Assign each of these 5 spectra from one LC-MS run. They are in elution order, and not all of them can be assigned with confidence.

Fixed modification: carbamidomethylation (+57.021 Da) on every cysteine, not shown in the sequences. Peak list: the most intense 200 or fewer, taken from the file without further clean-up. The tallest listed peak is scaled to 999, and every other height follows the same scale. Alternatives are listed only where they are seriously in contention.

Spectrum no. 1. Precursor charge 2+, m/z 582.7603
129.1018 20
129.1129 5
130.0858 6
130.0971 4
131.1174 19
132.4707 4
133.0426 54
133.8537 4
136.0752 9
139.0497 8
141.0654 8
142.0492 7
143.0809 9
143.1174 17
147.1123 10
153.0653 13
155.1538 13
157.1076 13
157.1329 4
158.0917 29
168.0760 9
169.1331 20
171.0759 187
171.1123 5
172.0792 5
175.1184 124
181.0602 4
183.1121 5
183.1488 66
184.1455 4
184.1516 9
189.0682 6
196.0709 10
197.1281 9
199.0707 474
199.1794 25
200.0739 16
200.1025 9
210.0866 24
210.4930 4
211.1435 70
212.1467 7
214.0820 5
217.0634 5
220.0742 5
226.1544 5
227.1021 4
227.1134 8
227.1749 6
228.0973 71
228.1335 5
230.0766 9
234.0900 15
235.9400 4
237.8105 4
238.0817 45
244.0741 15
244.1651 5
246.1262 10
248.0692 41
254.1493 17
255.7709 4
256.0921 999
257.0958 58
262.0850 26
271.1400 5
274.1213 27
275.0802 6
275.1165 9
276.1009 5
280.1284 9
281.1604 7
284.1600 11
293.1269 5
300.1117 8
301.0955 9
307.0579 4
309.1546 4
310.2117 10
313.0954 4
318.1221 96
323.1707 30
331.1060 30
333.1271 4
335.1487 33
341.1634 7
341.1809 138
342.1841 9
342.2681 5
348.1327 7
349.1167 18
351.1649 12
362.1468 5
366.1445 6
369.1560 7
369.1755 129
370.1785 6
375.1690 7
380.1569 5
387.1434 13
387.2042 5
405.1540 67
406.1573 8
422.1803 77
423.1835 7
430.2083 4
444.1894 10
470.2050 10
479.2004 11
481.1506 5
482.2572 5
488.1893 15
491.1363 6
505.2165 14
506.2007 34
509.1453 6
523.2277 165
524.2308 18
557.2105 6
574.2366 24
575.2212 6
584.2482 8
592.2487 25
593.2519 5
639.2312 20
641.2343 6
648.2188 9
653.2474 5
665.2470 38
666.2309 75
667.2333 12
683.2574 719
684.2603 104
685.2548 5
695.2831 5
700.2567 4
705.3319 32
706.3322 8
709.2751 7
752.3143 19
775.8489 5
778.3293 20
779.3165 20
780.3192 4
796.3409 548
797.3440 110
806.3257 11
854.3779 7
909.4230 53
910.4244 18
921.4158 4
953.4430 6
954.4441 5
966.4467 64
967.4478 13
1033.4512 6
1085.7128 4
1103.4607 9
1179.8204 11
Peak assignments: 175.1184 [y1 +R], 335.1487 [y2 +C], 422.1803 [y3 +S], 523.2277 [y4 +T], 683.2574 [y5 +C], 796.3409 [y6 +I], 909.4230 [y7 +L], 966.4467 [y8 +G], 142.0492 [b1 +(+26.02)-D], 199.0707 [b2 +G], 256.0921 [b3 +G], 369.1755 [b4 +L], 482.2572 [b5 +I], 157.1076 [y1-H2O], 158.0917 [y1-NH3], 318.1221 [y2-NH3], 405.1540 [y3-NH3], 505.2165 [y4-H2O], 506.2007 [y4-NH3], 665.2470 [y5-H2O], 666.2309 [y5-NH3], 333.1271 [y5-H2O²⁺], 778.3293 [y6-H2O], 779.3165 [y6-NH3], 181.0602 [b2-H2O], 238.0817 [b3-H2O], 351.1649 [b4-H2O], 171.0759 [a2], 228.0973 [a3], 341.1809 [a4], 143.1174 [internal GL-CO], 171.1123 [internal GL], 199.1794 [internal LI-CO], 220.0742 [internal SC-CO], 227.1749 [internal LI], 228.1335 [internal GGL], 234.0900 [internal CT-CO], 244.0741 [internal CT-H2O], 246.1262 [internal IC-CO], 248.0692 [internal SC], 262.0850 [internal CT], 274.1213 [internal IC], 331.1060 [internal CTS-H2O], 349.1167 [internal CTS], 375.1690 [internal ICT], 387.2042 [internal LIC], 509.1453 [internal CTSC], 129.1129 [immonium R], 133.0426 [immonium C(cam)], 172.0792 [a2 13C], 200.0739 [b2 13C], 257.0958 [b3 13C], 342.1841 [a4 13C], 370.1785 [b4 13C], 406.1573 [y3-NH3 13C], 423.1835 [y3 13C], 524.2308 [y4 13C], 667.2333 [y5-NH3 13C], 684.2603 [y5 13C], 780.3192 [y6-NH3 13C], 797.3440 [y6 13C], 910.4244 [y7 13C], 967.4478 [y8 13C]
Candidates, best first:
1. (+26.02)-DGGLICTSCR | fairly confident, 85%
Error: -0.2 ppm
Bonds covered: 9 of 9
Protein match: Coronin-1A (CORO1A, P31146)
Location: 187-196
Taxon: Homo sapiens
Residues whose order the peaks leave open: none

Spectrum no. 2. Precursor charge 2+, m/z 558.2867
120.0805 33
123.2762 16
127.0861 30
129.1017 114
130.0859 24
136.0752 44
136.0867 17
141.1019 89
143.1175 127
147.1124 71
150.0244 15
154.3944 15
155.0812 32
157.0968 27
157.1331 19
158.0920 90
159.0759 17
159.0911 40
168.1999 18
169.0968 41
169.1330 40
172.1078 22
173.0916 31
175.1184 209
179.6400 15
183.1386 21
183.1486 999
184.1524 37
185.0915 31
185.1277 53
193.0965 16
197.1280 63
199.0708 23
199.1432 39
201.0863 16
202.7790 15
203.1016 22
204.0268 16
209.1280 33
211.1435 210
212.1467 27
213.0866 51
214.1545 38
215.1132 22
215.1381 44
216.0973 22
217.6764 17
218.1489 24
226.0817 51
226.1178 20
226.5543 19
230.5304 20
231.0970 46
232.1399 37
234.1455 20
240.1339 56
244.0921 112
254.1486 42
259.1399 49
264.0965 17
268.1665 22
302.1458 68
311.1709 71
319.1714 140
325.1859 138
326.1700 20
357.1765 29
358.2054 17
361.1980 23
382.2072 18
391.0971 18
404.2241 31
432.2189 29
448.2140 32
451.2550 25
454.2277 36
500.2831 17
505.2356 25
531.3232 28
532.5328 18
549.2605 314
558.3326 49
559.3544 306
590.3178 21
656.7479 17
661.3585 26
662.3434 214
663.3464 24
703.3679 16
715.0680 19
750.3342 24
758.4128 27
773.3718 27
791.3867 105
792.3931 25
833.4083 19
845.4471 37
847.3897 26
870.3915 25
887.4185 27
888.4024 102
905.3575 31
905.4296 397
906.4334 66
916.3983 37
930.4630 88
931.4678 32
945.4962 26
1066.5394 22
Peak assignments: 175.1184 [y1 +R], 232.1399 [y2 +G], 319.1714 [y3 +S], 448.2140 [y4 +E], 549.2605 [y5 +T], 662.3434 [y6 +I], 791.3867 [y7 +E], 905.4296 [y8 +N], 211.1435 [b2 +(+26.02)-AL], 325.1859 [b3 +N], 454.2277 [b4 +E], 158.0920 [y1-NH3], 215.1132 [y2-NH3], 302.1458 [y3-NH3], 773.3718 [y7-H2O], 887.4185 [y8-H2O], 888.4024 [y8-NH3], 183.1486 [a2], 197.1280 [internal IT-H2O], 203.1016 [internal TE-CO], 213.0866 [internal TE-H2O], 215.1381 [internal IT], 216.0973 [internal NE-CO], 226.0817 [internal NE-H2O], 231.0970 [internal TE], 244.0921 [internal NE], 357.1765 [internal LNE], 184.1524 [a2 13C], 212.1467 [b2 13C], 663.3464 [y6 13C], 792.3931 [y7 13C], 906.4334 [y8 13C]
Candidates, best first:
1. (+26.02)-ALNEITESGR | fairly confident, 85%
Error: -2.7 ppm
Bonds covered: 8 of 9
Protein match: Integrin beta-2 (ITGB2, P05107)
Location: 156-165
Taxon: Homo sapiens
Residues whose order the peaks leave open: A1-L2

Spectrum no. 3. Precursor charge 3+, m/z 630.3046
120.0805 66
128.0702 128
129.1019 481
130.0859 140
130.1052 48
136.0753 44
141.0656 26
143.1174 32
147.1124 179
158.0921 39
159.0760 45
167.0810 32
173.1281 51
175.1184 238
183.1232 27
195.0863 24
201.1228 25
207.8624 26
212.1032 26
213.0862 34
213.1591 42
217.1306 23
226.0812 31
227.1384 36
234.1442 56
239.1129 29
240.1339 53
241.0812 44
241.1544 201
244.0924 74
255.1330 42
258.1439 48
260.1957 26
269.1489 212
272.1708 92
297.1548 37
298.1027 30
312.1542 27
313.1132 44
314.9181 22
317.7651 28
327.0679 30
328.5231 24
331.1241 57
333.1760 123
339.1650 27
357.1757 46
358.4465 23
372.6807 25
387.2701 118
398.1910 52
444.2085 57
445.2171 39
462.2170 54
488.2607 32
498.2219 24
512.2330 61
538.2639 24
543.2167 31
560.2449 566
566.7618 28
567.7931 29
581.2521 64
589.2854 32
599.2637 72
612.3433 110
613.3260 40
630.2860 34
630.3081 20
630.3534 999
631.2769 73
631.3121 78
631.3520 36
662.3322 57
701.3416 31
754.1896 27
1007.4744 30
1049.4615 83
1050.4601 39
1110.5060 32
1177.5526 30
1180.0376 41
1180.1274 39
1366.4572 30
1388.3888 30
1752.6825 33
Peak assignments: 147.1124 [y1 +K], 333.1760 [y3 +GE], 462.2170 [y4 +E], 662.3322 [y6 +SI], 1049.4615 [y9 +EEE], 1177.5526 [y10 +K], 589.2854 [y10²⁺], 269.1489 [b2 +(+26.02)-IE], 398.1910 [b3 +E], 512.2330 [b4 +N], 599.2637 [b5 +S], 129.1019 [y1-H2O], 130.0859 [y1-NH3], 258.1439 [y2-H2O], 444.2085 [y4-H2O], 581.2521 [b5-H2O], 241.1544 [a2], 630.3081 [precursor³⁺], 313.1132 [internal ENS-H2O], 331.1241 [internal ENS], 130.1052 [y1-H2O 13C], 1050.4601 [y9 13C]
Candidates, best first:
1. (+26.02)-IEENSLKEEESIEGEK | fairly confident, 85%
Error: -1.6 ppm
Bonds covered: 10 of 15
Protein match: Chromodomain-helicase-DNA-binding protein 4 (CHD4, Q14839)
Location: 1566-1581
Taxon: Homo sapiens
Residues whose order the peaks leave open: I1-E2, S11-I12, G14-E15

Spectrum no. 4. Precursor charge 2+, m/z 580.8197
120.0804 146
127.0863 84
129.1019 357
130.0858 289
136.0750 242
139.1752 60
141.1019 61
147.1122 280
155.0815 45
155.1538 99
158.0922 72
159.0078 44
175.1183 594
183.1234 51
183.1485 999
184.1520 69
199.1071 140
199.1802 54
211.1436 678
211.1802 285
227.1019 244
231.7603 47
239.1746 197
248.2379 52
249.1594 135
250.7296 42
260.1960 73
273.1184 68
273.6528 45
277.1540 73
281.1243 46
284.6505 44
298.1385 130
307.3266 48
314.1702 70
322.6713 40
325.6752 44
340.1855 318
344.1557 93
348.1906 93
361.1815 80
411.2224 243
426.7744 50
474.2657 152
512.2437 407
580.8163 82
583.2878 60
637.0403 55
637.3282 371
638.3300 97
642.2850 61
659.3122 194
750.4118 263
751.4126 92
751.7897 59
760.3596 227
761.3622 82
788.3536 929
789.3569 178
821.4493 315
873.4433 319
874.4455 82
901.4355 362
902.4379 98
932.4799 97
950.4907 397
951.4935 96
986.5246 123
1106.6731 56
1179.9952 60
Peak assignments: 175.1183 [y1 +R], 361.1815 [y3 +AD], 474.2657 [y4 +I], 637.3282 [y5 +Y], 750.4118 [y6 +L], 821.4493 [y7 +A], 950.4907 [y8 +E], 211.1436 [b2 +(+26.02)-LA], 340.1855 [b3 +E], 411.2224 [b4 +A], 986.5246 [b9], 158.0922 [y1-NH3], 273.1184 [y2-NH3], 344.1557 [y3-NH3], 932.4799 [y8-H2O], 183.1485 [a2], 580.8163 [precursor²⁺], 249.1594 [internal LY-CO], 277.1540 [internal LY], 314.1702 [internal EAL], 348.1906 [internal ALY], 136.0750 [immonium Y], 184.1520 [a2 13C], 638.3300 [y5 13C], 751.4126 [y6 13C], 951.4935 [y8 13C]
Candidates, best first:
1. (+26.02)-LAEALYIADR | leaning, 80%

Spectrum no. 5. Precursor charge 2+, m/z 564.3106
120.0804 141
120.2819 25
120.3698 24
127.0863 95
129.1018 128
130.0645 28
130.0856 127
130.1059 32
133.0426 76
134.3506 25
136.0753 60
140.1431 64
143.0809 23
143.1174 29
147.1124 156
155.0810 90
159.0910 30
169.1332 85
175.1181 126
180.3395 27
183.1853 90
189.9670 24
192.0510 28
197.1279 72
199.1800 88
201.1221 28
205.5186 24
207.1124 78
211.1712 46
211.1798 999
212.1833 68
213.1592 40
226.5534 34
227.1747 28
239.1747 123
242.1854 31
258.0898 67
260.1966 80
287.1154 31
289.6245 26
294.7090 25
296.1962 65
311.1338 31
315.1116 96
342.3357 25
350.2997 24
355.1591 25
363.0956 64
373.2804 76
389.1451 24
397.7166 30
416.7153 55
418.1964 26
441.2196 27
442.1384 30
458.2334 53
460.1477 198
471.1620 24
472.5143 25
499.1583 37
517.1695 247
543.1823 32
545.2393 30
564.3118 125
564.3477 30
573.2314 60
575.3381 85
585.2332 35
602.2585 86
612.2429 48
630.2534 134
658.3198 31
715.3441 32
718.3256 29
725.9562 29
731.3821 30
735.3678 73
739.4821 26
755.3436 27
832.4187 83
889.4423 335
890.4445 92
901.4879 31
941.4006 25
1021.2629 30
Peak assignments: 147.1124 [y1 +K], 260.1966 [y2 +L], 373.2804 [y3 +I], 575.3381 [y5 +SD], 735.3678 [y6 +C], 832.4187 [y7 +P], 416.7153 [y7²⁺], 889.4423 [y8 +G], 239.1747 [b2 +(+26.02)-VL], 296.1962 [b3 +G], 755.3436 [b7], 129.1018 [y1-H2O], 130.0856 [y1-NH3], 242.1854 [y2-H2O], 211.1798 [a2], 564.3118 [precursor²⁺], 315.1116 [internal GPC], 363.0956 [internal CSD], 460.1477 [internal PCSD], 573.2314 [internal PCSDI], 133.0426 [immonium C(cam)], 130.1059 [y1-H2O 13C], 212.1833 [a2 13C], 890.4445 [y8 13C]
Candidates, best first:
1. (+26.02)-VLGPCSDILK | fairly confident, 85%
Error: +0.9 ppm
Bonds covered: 7 of 9
Protein match: cAMP-dependent protein kinase type I-alpha regulatory subunit (PRKAR1A, P10644)
Location: 358-367
Taxon: Homo sapiens
Residues whose order the peaks leave open: V1-L2, S6-D7

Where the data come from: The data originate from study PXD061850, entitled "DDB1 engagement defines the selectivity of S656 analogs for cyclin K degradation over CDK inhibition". Source species: Homo sapiens. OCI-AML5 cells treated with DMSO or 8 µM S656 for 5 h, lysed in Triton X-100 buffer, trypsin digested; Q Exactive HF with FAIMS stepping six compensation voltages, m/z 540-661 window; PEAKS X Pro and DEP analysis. Protein cleavage by trypsin. Precursors were fragmented using HCD; instrument: Q Exactive HF.